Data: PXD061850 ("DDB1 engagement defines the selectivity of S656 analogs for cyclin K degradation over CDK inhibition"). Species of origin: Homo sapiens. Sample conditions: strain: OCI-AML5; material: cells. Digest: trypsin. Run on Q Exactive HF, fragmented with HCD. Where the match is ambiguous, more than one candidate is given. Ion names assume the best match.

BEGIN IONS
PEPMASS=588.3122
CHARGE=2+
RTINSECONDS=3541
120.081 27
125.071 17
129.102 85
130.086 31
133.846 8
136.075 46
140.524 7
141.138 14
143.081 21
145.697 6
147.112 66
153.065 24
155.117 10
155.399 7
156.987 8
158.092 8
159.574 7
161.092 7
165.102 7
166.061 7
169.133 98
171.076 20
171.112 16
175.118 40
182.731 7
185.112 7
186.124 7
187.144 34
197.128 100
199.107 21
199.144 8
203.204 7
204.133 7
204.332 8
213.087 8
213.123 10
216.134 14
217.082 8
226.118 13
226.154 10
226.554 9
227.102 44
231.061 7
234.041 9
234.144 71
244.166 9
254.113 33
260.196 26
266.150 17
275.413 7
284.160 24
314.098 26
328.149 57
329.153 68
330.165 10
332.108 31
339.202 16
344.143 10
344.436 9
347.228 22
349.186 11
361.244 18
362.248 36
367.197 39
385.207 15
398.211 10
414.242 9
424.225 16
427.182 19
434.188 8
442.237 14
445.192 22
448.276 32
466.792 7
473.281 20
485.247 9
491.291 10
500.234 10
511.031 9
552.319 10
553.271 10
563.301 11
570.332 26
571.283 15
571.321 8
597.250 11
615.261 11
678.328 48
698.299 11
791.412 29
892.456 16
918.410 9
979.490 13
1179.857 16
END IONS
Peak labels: y1 = 147.112 | y2 = 234.144 | y3 = 347.228 | y4 = 448.276 | y5 = 563.301 | y6 = 678.328 | y7 = 791.412 | y8 = 892.456 | y9 = 979.490 | b2 = 197.128 | b3 = 284.160 | b4 = 385.207 | y1-H2O = 129.102 | y1-NH3 = 130.086 | y2-H2O = 216.134 | b3-H2O = 266.150 | b4-H2O = 367.197 | a2 = 169.133 | int DDT-H2O = 314.098 | int TID = 330.165 | int DDT = 332.108 | int IDD = 344.143 | int TIDD = 445.192
Peptide call: [+26.0157]-IGSTIDDTISK - good, 90%
PTMs: an acetaldehyde adduct on the N-terminus
Calculated mass: 1174.6081 Da
Error: +1.5 ppm
Bond coverage: 9 of 10
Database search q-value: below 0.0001
Order not fixed by the main ion series: I1-G2